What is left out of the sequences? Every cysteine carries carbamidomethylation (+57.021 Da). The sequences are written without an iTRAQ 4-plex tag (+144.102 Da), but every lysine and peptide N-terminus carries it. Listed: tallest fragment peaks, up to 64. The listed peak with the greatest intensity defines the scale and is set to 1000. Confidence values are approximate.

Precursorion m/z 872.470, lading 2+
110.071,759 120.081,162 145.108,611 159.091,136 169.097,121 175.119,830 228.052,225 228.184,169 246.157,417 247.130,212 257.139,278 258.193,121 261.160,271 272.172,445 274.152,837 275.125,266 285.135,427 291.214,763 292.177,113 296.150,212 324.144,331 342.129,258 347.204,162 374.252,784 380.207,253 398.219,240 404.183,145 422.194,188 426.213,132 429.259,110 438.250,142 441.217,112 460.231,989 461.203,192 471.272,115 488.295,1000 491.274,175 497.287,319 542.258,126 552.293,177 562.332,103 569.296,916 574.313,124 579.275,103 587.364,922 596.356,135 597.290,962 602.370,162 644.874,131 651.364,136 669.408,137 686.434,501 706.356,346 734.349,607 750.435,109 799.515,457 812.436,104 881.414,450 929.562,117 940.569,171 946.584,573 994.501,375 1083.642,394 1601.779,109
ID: EWHHFLVVNM(ox)K
How sure: 99%
PTMs: oxidation on M10
Theoretical neutral mass: 1742.9170 Da
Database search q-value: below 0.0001
Precursor neutral mass: 1742.925 Da
Stretches of unproven order: none
Annotated peaks:
488.295  y3-64
460.231  b2
597.290  b3
587.364  y4-64
569.296  a3
274.152  b1
374.252  y2-64
291.214  y1
110.071  immonium H
145.108  intact tag
734.349  b4
946.584  y7-64
686.434  y5-64
799.515  y6-64
881.414  b5
285.135  internal HF
246.157  a1
1083.642  y8-64
994.501  b6
706.356  a4
324.144  internal WH
497.287  internal HFLV
257.139  internal HF-28
261.160  internal FL
275.125  internal HH
398.219  internal HFL
247.130  internal HH-28
296.150  internal WH-28
461.203  internal WHH
422.194  internal HHF
552.293  y3
120.081  immonium F
438.250  y2
651.364  y4
159.091  immonium W
441.217  b5(2+)
750.435  y5
579.275  b3-18

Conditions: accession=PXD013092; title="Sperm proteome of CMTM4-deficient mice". In terms of species, the sample is from Mus musculus. Experimental condition: material: sperm; itraq mix: Cmtm4 knockout and wild type. Protease used: trypsin. These spectra were measured on Q Exactive.